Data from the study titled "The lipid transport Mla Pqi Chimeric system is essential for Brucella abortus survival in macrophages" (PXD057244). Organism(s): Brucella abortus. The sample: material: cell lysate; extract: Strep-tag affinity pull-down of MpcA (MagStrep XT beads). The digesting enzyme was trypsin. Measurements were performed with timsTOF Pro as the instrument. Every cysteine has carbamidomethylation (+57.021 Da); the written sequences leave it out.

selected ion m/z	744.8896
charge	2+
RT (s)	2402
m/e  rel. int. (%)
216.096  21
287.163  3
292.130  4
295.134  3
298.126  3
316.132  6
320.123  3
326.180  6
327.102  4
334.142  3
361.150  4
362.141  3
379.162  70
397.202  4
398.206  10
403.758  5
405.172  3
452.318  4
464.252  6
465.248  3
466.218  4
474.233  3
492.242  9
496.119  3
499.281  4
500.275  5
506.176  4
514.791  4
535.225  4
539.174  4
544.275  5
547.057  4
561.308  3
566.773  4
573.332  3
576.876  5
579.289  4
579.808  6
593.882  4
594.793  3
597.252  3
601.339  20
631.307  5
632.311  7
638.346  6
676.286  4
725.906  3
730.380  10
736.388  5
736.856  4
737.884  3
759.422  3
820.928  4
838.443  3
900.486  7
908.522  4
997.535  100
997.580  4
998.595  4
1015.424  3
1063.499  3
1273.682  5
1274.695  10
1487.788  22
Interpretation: SQYLPGIVAYYSK - 99%
Mods: none; Monoisotopic mass: 1487.7660 Da; Error: -0.9 ppm; Explained intensity: 53%; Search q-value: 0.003; Neutral mass: 1487.765 Da; Order not fixed by the main ion series: S1-Q2, G6-I7, A9-Y10, Y11-K13
Ion assignments: 216.096 [b2] | 292.130 [int(QY)] | 361.150 [b3-H2O] | 362.141 [b3-NH3] | 379.162 [b3] | 397.202 [y3] | 464.252 [a4] | 474.233 [b4-H2O] | 492.242 [b4] | 499.281 [y9(2+)] | 631.307 [y5] | 730.380 [y6] | 736.388 [precursor-NH3(2+)] | 900.486 [y8] | 997.535 [y9] | 1273.682 [y11]